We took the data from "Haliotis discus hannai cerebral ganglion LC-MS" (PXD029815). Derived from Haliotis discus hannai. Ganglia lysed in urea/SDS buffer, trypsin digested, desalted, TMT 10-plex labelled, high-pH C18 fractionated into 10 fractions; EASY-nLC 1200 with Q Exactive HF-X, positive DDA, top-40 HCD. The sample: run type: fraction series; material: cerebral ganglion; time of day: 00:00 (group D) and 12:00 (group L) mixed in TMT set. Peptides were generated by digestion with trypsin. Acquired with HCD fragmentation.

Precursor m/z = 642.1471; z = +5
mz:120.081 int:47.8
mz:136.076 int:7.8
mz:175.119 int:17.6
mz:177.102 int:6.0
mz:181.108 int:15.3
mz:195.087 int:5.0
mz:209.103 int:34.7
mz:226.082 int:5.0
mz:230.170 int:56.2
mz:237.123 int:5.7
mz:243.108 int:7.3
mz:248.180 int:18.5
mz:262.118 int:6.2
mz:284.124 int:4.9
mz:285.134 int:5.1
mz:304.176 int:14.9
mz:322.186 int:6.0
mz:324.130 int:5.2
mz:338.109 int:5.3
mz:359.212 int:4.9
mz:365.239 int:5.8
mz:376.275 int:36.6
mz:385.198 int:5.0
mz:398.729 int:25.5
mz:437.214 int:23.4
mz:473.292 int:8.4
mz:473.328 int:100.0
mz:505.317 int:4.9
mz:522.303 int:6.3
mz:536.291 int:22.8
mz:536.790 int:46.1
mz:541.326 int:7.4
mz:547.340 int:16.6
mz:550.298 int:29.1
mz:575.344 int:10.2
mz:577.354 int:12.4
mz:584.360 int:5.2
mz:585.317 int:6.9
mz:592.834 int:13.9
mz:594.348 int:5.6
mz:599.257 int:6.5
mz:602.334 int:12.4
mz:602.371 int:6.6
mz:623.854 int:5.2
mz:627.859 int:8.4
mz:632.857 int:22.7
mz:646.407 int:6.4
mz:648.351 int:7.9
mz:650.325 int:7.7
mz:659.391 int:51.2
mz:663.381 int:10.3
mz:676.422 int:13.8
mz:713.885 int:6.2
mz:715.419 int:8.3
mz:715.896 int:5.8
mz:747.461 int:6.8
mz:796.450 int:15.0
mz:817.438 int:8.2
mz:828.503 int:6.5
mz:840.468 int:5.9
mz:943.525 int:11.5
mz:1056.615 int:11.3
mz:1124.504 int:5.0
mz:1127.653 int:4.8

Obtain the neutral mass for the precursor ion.
Mass (neutral) 3205.699 Da, computed as (m/z − 1.00728) × 5.

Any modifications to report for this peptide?
Yes, record a TMT 6/10/11-plex tag on K8 and a TMT 6/10/11-plex tag on K26.

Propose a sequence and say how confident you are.
HALDLLEK[TMT6plex]DPSAGGFNQLGAFHGEPK[TMT6plex]
Confidence: 99%
Not ruled out: none

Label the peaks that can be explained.
y_1 (376.275) | y_2 (473.328) | y_3 (602.371) | y_4 (659.391) | y_5 (796.450) | y_5²⁺ (398.729) | y_6 (943.525) | y_8²⁺ (536.291) | y_9²⁺ (592.834) | y_11²⁺ (713.885) | b_2 (209.103) | b_3 (322.186) | b_4 (437.214) | b_5 (550.298) | b_6 (663.381) | b_8²⁺ (575.344) | b_9²⁺ (632.857) | b_14²⁺ (817.438) | y_3-H2O (584.360) | y_10-NH3²⁺ (648.351) | b_3-H2O (304.176) | b_9-H2O²⁺ (623.854) | b_11-H2O²⁺ (715.896) | a_2 (181.108) | a_5 (522.303) | internal HG (195.087) | internal NQ (243.108) | internal FN (262.118) | internal GEP (284.124) | internal FH (285.134) | internal HGE (324.130) | internal K[TMT6plex]D (473.292) | internal EK[TMT6plex]D (602.334) | internal LEK[TMT6plex]D (715.419) | imm(F) (120.081) | intact tag (230.170)

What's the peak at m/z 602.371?
At m/z 602.371: y_3, corresponding to the last 3 residues (EPK), charge 1+.